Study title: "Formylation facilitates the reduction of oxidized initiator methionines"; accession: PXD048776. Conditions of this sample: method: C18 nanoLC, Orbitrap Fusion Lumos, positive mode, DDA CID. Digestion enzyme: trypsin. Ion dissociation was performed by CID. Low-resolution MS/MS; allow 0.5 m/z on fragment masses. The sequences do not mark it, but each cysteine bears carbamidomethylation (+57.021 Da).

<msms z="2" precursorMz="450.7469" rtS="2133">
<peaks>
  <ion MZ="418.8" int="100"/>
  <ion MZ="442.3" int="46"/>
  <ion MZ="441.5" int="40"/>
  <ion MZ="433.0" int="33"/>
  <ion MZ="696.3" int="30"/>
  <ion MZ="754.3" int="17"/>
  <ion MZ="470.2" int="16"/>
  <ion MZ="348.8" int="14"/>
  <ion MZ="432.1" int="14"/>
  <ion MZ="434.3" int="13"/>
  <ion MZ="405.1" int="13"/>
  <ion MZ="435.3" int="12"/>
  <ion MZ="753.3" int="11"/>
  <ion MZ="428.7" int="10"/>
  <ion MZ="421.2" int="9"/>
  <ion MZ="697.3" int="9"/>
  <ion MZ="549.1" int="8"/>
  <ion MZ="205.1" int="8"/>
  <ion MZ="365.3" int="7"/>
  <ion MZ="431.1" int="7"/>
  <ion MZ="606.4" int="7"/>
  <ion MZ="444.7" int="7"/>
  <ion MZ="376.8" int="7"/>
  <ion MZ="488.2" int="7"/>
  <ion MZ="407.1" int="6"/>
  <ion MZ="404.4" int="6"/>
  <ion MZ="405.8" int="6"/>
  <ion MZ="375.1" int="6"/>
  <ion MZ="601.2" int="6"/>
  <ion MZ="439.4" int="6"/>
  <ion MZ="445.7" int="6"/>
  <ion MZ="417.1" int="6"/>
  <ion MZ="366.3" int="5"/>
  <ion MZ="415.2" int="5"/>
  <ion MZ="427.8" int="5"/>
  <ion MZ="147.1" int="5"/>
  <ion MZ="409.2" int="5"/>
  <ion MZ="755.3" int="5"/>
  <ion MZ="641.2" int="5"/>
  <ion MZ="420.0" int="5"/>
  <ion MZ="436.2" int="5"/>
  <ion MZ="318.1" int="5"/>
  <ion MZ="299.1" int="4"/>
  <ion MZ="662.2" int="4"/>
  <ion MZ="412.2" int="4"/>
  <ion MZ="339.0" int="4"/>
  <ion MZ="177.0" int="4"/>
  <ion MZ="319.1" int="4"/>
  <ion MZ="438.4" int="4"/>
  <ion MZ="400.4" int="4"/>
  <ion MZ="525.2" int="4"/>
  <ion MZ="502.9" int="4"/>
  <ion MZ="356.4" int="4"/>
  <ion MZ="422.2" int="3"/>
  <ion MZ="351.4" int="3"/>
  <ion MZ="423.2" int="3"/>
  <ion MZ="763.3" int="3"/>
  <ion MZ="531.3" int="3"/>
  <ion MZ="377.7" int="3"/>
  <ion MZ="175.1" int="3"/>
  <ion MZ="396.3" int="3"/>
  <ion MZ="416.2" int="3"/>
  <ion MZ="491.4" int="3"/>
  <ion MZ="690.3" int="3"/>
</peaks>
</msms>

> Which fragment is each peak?
147.1  y1
177.0  a2
205.1  b2
348.8  y6^2+
431.1  b4
441.5  precursor-H2O^2+
470.2  y4
641.2  b6
696.3  y6
697.3  y6 M+1
753.3  y7
754.3  b7
755.3  b7 M+1

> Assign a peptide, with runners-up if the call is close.
M(ox)GPEPIIK, probability 95%

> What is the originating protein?
Fumarate reductase subunit C (frdC, P0A8Q2), residues 104 to 111.

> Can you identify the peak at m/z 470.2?
The peak at m/z 470.2 comes from y4, that is, the last 4 residues (PIIK), charge 1+.

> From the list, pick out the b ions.
b2, b4, b6 and b7.